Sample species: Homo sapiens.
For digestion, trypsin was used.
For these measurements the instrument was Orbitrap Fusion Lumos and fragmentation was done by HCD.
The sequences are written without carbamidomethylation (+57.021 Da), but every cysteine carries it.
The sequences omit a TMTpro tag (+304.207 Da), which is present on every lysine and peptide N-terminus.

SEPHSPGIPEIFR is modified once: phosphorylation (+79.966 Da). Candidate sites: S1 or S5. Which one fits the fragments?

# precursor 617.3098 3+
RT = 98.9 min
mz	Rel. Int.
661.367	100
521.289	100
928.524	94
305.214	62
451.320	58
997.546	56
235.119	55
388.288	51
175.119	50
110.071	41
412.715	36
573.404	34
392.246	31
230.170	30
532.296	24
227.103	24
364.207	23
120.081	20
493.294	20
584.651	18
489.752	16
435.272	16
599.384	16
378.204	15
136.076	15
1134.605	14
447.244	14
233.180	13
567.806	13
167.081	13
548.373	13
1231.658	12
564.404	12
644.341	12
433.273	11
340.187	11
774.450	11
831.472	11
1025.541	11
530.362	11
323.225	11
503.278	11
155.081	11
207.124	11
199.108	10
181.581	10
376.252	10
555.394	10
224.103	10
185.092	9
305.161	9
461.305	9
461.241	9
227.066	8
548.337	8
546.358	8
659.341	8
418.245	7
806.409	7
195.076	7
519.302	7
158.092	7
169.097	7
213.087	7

The peptide is SEPHS[Phospho]PGIPEIFR; the site is S5. The fragment evidence, b4 2+ at 378.204, b1 at 392.246 and b2 at 521.289, agrees with S5 but not with S1.

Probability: 0.99
Fragment assignments: 661.367: y5, 521.289: b2, 928.524: y8, 305.214: whole tag, 997.546: y9-H3PO4, 235.119: internal-PH, 175.119: y1, 110.071: H immonium, 412.715: b5-H3PO4 2+, 392.246: b1, 227.103: internal-EP, 120.081: F immonium, 493.294: a2, 584.651: parent-H3PO4 3+, 489.752: b7-H3PO4 2+, 435.272: y3, 378.204: b4 2+, 1134.605: y10-H3PO4, 567.806: y10-H3PO4 2+, 1231.658: y11-H3PO4, 644.341: y5-NH3, 340.187: internal-IPE, 774.450: y6, 831.472: y7, 503.278: b2-H2O, 155.081: internal-PG, 207.124: internal-PH-CO, 199.108: internal-EP-CO, 305.161: y2-NH3, 461.241: b6-H3PO4 2+, 659.341: b10-H3PO4 2+, 418.245: y3-NH3, 158.092: y1-NH3